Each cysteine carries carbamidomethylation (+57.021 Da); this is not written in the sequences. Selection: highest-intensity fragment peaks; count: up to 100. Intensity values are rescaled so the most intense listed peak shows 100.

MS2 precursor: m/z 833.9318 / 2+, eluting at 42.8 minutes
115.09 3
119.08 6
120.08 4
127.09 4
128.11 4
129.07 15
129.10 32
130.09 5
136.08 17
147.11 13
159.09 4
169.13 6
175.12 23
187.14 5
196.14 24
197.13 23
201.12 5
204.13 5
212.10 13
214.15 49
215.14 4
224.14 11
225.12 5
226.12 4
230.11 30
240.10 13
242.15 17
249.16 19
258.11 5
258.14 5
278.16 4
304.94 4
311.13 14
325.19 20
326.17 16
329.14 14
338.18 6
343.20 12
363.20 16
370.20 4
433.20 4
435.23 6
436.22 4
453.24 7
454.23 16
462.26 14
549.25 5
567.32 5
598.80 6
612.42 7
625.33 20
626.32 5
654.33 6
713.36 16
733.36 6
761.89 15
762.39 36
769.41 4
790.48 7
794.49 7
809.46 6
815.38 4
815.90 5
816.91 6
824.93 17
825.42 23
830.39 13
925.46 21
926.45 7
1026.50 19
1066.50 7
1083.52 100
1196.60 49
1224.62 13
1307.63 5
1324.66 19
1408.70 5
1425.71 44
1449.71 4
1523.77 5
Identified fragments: 175.12 = y1+; 338.18 = y2+; 435.23 = y3+; 1083.52 = y8+; 1196.60 = y9+; 598.80 = y9++; 1324.66 = y10+; 1425.71 = y11+; 713.36 = y11++; 242.15 = b3+; 343.20 = b4+; 1066.50 = y8-NH3+; 1307.63 = y10-NH3+; 733.36 = y12-NH3++; 224.14 = b3-H2O+; 325.19 = b4-H2O+; 453.24 = b5-H2O+; 454.23 = b5-NH3+; 567.32 = b6-NH3+; 214.15 = a3+; 824.93 = prec-H2O++; 825.42 = prec-NH3++; 212.10 = int. TQ-H2O; 230.11 = int. TQ; 240.10 = int. EQ-H2O; 258.11 = int. EQ; 136.08 = immonium Y
Interpretation: ALGTQLYK(+43.01)EQGPYR 30% / ALGTQYLK(+43.01)EQGPYR 5%
Neutral mass: 1665.849 Da

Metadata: The biological material was derived from Dreissena polymorpha. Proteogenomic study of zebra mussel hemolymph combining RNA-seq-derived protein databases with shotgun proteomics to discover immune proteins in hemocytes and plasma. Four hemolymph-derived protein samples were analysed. Digestion was done with trypsin. The instrument was Q Exactive.